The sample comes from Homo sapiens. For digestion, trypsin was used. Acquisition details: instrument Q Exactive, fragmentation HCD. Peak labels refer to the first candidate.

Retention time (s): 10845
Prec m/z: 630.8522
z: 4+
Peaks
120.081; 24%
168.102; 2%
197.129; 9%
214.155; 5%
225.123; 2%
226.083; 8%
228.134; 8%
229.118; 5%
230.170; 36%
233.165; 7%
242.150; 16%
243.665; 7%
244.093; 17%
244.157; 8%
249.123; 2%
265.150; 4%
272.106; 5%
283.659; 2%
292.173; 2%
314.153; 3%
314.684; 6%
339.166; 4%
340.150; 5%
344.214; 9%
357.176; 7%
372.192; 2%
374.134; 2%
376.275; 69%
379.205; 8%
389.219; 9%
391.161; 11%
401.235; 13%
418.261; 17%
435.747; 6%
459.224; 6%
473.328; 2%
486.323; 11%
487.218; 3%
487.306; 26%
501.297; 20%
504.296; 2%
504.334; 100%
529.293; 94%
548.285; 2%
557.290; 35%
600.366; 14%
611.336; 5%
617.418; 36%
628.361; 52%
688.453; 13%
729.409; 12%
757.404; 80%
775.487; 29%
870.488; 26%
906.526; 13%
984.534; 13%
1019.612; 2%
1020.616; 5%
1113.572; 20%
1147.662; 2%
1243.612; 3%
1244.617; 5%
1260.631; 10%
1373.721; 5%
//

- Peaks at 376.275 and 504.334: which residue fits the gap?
  A difference of 128.059 is observed; it matches glutamine (Q), residue mass 128.059.

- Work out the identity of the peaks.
  immonium F = 120.081, internal-LQ-CO = 214.155, internal-NE-H2O = 226.083, internal-QV = 228.134, internal-VE = 229.118, cleaved tag = 230.170, internal-LQ = 242.150, internal-NE = 244.093, y(2)-NH3++ = 244.157, internal-QVE-H2O = 339.166, b(1) = 344.214, internal-QVE = 357.176, y(1) = 376.275, internal-FLQ = 389.219, internal-NEF = 391.161, b(2) = 401.235, y(2)-H2O = 486.323, y(2)-NH3 = 487.306, a(3) = 501.297, y(2) = 504.334, b(3) = 529.293, a(4) = 600.366, b(4)-NH3 = 611.336, y(3) = 617.418, b(4) = 628.361, y(4) = 688.453, a(5) = 729.409, b(5) = 757.404, y(5) = 775.487, b(6) = 870.488, y(6) = 906.526, b(7) = 984.534, y(7) = 1019.612, b(8) = 1113.572, y(8) = 1147.662, b(9)-NH3 = 1243.612, b(9) = 1260.631, b(10) = 1373.721

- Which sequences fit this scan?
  {"[+229.1629]-NGQVELNEFLQLMSAIQK[+229.1629]": "99%"}